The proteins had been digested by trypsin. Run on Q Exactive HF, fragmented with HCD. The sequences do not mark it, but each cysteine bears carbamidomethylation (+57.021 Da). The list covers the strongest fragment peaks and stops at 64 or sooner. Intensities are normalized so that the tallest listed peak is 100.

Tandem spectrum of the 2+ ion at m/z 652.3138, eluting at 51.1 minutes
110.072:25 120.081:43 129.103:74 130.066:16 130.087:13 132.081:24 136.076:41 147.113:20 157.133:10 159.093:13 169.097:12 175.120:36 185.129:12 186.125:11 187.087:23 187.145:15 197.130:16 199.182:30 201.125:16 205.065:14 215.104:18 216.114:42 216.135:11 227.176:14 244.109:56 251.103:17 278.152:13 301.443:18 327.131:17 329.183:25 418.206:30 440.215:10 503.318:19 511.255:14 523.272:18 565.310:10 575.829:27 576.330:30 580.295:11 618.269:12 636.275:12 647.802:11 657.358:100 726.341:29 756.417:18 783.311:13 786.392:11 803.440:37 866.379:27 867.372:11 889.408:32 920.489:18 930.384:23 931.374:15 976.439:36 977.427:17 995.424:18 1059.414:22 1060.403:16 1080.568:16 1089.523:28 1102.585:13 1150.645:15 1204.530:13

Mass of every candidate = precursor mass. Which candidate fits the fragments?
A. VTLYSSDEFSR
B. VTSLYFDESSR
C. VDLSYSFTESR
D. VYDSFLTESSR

VDLSYSFTESR, candidate C. The matched b and y ions number 3 for A, 3 for B, 6 for C and 2 for D.

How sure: 99%
Assigned peaks: 120.081: immonium F; 136.076: immonium Y; 175.120: y1+; 215.104: b2+; 726.341: y6+; 889.408: y7+; 976.439: y8+; 1089.523: y9+